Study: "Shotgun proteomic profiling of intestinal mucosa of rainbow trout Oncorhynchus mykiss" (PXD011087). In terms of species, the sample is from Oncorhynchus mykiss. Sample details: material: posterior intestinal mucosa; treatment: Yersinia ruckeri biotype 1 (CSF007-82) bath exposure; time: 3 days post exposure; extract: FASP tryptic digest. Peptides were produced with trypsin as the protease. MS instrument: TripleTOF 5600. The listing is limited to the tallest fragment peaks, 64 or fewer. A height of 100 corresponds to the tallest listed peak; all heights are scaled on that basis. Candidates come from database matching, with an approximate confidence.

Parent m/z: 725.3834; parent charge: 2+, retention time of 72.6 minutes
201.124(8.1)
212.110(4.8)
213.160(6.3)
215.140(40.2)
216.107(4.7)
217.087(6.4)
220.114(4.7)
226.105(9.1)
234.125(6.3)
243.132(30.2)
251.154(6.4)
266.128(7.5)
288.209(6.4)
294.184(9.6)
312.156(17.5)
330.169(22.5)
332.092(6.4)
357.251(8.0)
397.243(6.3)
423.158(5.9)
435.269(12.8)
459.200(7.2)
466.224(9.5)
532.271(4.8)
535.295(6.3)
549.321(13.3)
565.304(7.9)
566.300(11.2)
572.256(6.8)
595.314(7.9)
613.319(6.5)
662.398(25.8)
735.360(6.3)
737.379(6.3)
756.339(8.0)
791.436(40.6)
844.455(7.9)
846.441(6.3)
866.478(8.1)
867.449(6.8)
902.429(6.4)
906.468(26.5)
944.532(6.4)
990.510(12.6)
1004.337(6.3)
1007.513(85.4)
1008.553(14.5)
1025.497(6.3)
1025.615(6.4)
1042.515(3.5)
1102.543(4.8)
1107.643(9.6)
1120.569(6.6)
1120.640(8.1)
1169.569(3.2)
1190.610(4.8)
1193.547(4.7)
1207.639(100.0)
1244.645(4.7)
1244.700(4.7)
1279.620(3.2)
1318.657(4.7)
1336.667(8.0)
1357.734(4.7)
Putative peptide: LESLTDEINFLR (99%)
Molecular formula: C64H104N16O22 | Calculated mass: 1448.7511 Da | Mass error: +0.8 ppm | Cleavages seen: 9 of 11 | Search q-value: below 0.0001 | Residues whose order the peaks leave open: F10-R12
Annotation: 201.12 is int SL; 215.14 is a2; 243.13 is b2; 312.16 is b3-H2O; 330.17 is b3; 435.27 is y3; 549.32 is y4; 595.31 is y10-H2O^2; 662.40 is y5; 791.44 is y6; 906.47 is y7; 1007.51 is y8; 1190.61 is y10-NH3; 1207.64 is y10; 1318.66 is y11-H2O; 1336.67 is y11